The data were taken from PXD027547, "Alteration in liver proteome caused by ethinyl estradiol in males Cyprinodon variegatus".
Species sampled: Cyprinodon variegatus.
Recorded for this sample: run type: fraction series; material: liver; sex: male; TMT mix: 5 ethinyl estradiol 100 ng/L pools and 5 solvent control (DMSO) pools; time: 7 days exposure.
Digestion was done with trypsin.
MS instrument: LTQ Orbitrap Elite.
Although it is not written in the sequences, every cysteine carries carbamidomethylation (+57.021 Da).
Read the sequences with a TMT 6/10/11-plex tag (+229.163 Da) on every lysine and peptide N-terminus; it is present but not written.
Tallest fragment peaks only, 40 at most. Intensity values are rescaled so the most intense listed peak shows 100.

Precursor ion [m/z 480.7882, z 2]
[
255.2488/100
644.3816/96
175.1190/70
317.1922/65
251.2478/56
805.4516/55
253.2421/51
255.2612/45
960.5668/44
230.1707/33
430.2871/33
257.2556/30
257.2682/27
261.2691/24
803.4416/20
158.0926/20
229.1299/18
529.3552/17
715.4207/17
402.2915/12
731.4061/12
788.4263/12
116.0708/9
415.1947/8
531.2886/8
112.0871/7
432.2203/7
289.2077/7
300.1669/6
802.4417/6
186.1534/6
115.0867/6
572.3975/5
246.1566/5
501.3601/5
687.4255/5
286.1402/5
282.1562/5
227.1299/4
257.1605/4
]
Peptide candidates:
1) SIVDAAR: 0.99
Chemical formula: C38[13C]4H74N11[15N]O13
Theoretical neutral mass: 959.5603 Da
Error: +1.6 ppm
Intensity explained: 51%
Backbone bonds with an ion: 5 of 6
From protein: Eukaryotic translation initiation factor 3 subunit A (EIF3A, A0A3Q2CF84)
Protein positions: 470-476
Organism: Cyprinodon variegatus
Observed mass: 959.562 Da
Explained peaks:
mz,ion
175.1190,y1
246.1566,y2
317.1922,y3
432.2203,y4
531.2886,y5
430.2871,b2
529.3552,b3
644.3816,b4
715.4207,b5
158.0926,y1-NH3
229.1299,y2-NH3
300.1669,y3-NH3
415.1947,y4-NH3
289.2077,a1
402.2915,a2
501.3601,a3
687.4255,a5
960.5668,p
286.1402,internal VDA
112.0871,R-NH3 immonium
230.1707,whole tag